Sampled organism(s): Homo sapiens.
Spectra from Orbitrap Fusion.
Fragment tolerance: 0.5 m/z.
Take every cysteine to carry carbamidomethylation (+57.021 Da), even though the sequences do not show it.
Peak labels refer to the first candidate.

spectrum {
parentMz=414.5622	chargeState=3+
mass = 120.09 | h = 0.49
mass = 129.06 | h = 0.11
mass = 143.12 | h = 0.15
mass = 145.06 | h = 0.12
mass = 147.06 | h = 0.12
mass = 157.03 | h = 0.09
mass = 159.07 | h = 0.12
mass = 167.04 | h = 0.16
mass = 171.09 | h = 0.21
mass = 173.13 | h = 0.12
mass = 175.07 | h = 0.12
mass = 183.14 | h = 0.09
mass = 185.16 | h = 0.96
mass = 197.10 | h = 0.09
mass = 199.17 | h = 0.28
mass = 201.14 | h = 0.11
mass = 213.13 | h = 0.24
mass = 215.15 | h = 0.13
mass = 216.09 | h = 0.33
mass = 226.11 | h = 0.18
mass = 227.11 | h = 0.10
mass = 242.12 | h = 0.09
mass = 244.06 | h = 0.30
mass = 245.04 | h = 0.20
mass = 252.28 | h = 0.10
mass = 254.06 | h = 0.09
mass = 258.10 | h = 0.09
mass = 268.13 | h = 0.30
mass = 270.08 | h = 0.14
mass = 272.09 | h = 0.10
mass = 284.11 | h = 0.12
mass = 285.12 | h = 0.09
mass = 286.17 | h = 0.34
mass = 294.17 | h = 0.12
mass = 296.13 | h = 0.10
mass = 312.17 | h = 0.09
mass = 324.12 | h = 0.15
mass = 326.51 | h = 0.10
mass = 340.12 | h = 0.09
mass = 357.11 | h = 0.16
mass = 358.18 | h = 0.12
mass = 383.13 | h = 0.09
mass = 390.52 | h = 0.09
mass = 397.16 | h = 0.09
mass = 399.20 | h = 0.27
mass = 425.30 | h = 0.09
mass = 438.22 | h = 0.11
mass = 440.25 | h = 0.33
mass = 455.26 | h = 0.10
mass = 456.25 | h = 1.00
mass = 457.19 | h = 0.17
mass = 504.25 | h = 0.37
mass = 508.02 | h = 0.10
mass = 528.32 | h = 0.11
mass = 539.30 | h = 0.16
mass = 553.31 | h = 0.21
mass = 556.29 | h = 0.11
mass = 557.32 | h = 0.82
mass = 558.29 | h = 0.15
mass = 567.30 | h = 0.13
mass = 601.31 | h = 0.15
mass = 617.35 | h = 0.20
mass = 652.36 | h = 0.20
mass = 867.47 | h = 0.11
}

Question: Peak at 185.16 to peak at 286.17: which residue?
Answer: The match is threonine (T): gap 101.01, residue mass 101.05.

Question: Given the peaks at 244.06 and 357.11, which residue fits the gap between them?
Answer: Gap: 113.05 | Match: leucine or isoleucine (L/I) | Residue mass: 113.08

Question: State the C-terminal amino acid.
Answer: The residue is arginine (R).

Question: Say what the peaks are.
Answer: 185.16 is y1; 286.17 is y2; 399.20 is y3; 456.25 is y4; 557.32 is y5; 244.06 is b2; 357.11 is b3; 268.13 is y2-H2O; 438.22 is y4-H2O; 539.30 is y5-H2O; 340.12 is b3-NH3; 216.09 is a2; 457.19 is y4 isotope; 558.29 is y5 isotope

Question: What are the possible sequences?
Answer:
1) NELSGALTGLTR(+10), probability 99%

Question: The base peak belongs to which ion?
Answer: m/z 456.25 is assigned as y4, that is, the last 4 residues (GLTR), charge 1+.

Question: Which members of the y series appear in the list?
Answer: y1, y2, y3, y4 and y5.

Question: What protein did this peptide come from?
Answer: Threonine--tRNA ligase 1, cytoplasmic (TARS1, P26639), residues 443 to 454.